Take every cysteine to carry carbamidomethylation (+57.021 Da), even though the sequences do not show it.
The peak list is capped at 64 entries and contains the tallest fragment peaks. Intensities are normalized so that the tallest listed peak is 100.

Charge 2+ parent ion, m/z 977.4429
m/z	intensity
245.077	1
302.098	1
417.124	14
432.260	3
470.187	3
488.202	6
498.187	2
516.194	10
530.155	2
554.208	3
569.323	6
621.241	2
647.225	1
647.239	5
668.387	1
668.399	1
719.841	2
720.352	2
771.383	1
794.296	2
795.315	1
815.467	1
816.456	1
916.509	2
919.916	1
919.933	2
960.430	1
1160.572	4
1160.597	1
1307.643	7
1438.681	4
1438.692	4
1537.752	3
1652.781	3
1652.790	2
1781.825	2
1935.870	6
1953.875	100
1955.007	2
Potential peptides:
1. DGEDVMFDETFVHWVK	0.99
Modifications: none
Chemical formula: C89H124N20O28S
Monoisotopic mass: 1952.8615 Da
Mass error: +5.0 ppm
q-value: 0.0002
Identified fragments:
245.077	1	none
302.098	1	b3
417.124	14	b4
432.260	3	y3
470.187	3	none
488.202	6	a5
498.187	2	b5-H2O
516.194	10	b5
530.155	2	none
554.208	3	none
569.323	6	y4
621.241	2	none
647.225	1	none
647.239	5	b6
668.387	1	y5
668.399	1	none
719.841	2	y11²⁺
720.352	2	none
771.383	1	none
794.296	2	b7
795.315	1	none
815.467	1	y6
816.456	1	none
916.509	2	y7
919.916	1	none
919.933	2	y15²⁺
960.430	1	none
1160.572	4	y9
1160.597	1	none
1307.643	7	y10
1438.681	4	y11
1438.692	4	none
1537.752	3	y12
1652.781	3	y13
1652.790	2	none
1781.825	2	y14
1935.870	6	none
1953.875	100	p
1955.007	2	none

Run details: Enzymatic digestion was performed using trypsin. The data come from timsTOF HT.